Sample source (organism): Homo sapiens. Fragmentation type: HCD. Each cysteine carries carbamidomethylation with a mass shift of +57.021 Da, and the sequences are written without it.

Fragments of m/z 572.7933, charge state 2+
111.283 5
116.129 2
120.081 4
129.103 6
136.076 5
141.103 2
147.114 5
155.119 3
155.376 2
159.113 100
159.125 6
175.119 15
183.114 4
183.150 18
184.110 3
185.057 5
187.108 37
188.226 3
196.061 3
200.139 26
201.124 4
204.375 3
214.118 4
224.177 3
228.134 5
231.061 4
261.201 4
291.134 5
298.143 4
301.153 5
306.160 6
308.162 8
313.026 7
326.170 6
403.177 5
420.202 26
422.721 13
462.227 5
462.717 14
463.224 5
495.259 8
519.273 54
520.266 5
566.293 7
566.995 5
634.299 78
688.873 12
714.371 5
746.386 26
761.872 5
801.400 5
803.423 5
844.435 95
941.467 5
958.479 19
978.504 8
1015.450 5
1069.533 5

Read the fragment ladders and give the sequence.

For precursor m/z 572.7933 and charge 2+: neutral mass 1143.572 Da.

y fragments, read from the C-terminus, starting with one water and one proton (19.018):
y1 175.119: +156.101 = R
y2 306.160: +131.041 = M
y3 420.202: +114.042 = N
y4 519.273: +99.071 = V
y5 634.299: +115.026 = D
y7 844.435: +210.136 = a gap that fits L/I + P (order open)
y8 958.479: +114.044 = N
Last y -> MH+ (whole peptide): 186.10 = a gap that fits S + V (order open)

b series, read from the N-terminus, beginning at a proton (1.007):
b2 187.108: +186.101 = a gap that fits S + V (order open)
b3 301.153: +114.045 = N

That gives (186.101 Da)N(210.136 Da)DVNMR; these steps do not settle the rest.

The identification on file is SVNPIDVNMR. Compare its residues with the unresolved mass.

186.101 Da is SV, whose residues add up to 186.100.
210.136 Da is PI, whose residues add up to 210.137.
The whole peptide comes to 1143.571 Da, against 1143.572 measured.

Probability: 0.99
Labelled peaks: 159.11 -> a2, 175.12 -> y1, 187.11 -> b2, 214.12 -> int. VN, 301.15 -> b3, 306.16 -> y2, 326.17 -> int. PID, 403.18 -> y3-NH3, 420.20 -> y3, 422.72 -> y7^2, 519.27 -> y4, 634.30 -> y5, 844.44 -> y7, 958.48 -> y8